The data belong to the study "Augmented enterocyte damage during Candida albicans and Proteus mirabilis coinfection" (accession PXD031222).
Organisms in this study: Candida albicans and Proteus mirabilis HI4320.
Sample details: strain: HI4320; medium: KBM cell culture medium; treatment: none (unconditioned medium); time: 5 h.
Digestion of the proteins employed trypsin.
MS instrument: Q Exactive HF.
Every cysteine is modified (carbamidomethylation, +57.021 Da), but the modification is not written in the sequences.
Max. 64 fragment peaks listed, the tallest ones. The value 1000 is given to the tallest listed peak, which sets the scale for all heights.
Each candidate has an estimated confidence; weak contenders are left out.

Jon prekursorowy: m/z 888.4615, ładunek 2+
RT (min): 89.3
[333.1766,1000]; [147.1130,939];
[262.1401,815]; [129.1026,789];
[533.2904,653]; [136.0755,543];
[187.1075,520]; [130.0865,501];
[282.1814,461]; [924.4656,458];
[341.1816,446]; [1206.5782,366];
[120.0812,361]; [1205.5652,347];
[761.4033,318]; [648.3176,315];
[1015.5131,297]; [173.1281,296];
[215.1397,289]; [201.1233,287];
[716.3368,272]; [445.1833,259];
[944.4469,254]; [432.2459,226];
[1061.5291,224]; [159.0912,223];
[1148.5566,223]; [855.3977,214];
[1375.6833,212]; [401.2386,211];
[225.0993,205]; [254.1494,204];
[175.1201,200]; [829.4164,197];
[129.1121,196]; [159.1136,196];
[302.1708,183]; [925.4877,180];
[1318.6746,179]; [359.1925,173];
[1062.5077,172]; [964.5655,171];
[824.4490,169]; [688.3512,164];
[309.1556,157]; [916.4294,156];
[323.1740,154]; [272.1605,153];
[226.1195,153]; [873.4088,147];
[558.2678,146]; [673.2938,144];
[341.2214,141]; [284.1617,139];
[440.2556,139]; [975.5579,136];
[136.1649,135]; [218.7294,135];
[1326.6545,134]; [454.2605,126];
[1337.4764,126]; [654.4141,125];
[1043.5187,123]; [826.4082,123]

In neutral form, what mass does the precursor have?
Take the m/z, subtract 1.00728, multiply what remains by 2, and you get 1774.908 Da.

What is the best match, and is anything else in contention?
VSITGLGSHYIDTVADK
Posterior probability: 99%
Alternative assignments: none close

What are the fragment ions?
129.1026 [y1-H2O], 130.0865 [y1-NH3], 136.0755 [immonium Y], 147.1130 [y1], 159.1136 [a2], 173.1281 [internal SI-CO], 187.1075 [b2], 201.1233 [internal SI], 215.1397 [internal IT], 225.0993 [internal SH], 254.1494 [internal ITG-H2O], 262.1401 [y2], 272.1605 [internal ITG], 282.1814 [b3-H2O], 284.1617 [internal SIT-H2O], 302.1708 [internal SIT], 333.1766 [y3], 359.1925 [internal SITG], 401.2386 [b4], 432.2459 [y4], 440.2556 [b5-H2O], 445.1833 [internal GSHY], 533.2904 [y5], 648.3176 [y6], 688.3512 [y13^2+], 761.4033 [y7], 924.4656 [y8], 1015.5131 [b10], 1043.5187 [y9-H2O], 1061.5291 [y9], 1148.5566 [y10], 1205.5652 [y11], 1206.5782 [y11 isotope], 1318.6746 [y12], 1326.6545 [b13-H2O], 1375.6833 [y13]

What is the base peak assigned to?
The peak at m/z 333.1766 is the ion y3, which here means the last 3 residues (ADK), charge 1+.

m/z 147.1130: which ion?
Peak at m/z 147.1130, assigned y1: the last residue (K), charge 1+.